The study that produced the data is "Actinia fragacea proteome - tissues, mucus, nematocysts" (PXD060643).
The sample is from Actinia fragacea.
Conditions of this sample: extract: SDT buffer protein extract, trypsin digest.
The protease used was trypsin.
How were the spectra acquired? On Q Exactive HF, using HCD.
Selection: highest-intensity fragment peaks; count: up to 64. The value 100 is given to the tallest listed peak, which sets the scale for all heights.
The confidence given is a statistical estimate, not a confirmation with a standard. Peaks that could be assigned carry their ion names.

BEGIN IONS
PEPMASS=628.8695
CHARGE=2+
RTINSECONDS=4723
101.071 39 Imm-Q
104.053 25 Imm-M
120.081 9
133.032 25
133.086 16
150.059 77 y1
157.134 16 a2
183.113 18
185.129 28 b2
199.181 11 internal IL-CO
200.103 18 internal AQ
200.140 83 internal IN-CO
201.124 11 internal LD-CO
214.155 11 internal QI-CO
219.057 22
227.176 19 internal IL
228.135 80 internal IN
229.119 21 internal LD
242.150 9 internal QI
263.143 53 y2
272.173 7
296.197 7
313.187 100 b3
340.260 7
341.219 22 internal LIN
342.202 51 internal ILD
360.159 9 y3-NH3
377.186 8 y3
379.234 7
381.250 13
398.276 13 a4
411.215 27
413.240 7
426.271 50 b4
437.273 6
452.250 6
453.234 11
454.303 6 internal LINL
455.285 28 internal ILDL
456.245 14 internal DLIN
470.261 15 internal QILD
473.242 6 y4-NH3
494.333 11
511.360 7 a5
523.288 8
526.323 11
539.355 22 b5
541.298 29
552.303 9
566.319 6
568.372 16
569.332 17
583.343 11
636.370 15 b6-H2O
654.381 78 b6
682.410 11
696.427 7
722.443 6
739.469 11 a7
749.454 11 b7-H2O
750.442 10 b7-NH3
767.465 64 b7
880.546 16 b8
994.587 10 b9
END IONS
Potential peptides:
1. IAQILDLINLM (prob. 0.99)
PTMs: none | Formula: C57H101N13O16S | Calculated monoisotopic mass: 1255.7210 Da | Error: +2.7 ppm | Intensity explained: 77% | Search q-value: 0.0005 | Source protein: Acidic mammalian chitinase-like (LOC116307680, A0A6P8J1N3) | Residues: 203-213 | Order not fixed by the main ion series: I1-A2